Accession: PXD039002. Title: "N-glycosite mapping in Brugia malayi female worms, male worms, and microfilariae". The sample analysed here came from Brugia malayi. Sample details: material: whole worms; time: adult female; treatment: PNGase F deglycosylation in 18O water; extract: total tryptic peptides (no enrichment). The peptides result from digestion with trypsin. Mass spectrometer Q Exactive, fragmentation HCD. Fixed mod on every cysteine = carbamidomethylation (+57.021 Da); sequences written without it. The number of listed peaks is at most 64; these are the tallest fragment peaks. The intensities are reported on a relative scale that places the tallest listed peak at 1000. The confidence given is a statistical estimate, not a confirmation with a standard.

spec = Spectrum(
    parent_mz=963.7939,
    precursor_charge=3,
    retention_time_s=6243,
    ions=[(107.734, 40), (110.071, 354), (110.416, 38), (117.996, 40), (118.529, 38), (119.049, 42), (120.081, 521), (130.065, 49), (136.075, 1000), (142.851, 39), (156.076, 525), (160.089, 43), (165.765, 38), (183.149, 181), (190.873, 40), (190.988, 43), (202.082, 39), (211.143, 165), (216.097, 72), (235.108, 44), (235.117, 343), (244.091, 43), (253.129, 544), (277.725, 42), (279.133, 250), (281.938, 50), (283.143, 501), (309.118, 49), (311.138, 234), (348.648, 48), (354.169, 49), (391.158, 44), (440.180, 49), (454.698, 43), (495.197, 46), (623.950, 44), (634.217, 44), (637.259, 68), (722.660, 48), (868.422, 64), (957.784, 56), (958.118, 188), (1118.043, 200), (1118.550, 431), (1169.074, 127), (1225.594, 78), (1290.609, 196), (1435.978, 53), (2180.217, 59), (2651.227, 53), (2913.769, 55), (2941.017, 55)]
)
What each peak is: 110.071 = imm(H); 120.081 = imm(F); 136.075 = imm(Y); 156.076 = y1; 183.149 = internal PI-CO; 202.082 = internal NS; 211.143 = internal PI; 216.097 = internal NT; 235.108 = internal SF; 235.117 = y2-H2O; 244.091 = internal EN; 253.129 = y2; 283.143 = a2; 311.138 = b2; 391.158 = internal FEN; 440.180 = b3; 637.259 = b5-H2O; 868.422 = y8; 957.784 = p-H2O+++; 958.118 = p-NH3+++; 1118.043 = y20++; 1118.550 = y20++ 13C; 1225.594 = y22++; 1290.609 = y12
Proposed sequence: YFENTPIYWTLGNHEGVPVNSFAPH, fairly confident
Modifications: none; Chemical formula: C136H185N33O38; Explained intensity: 79%; Protein match: Sphingomyelin phosphodiesterase (Bma-asm-1, A0A0K0J2S9); Location: 264-288; Cleavage: one end was not made by the enzyme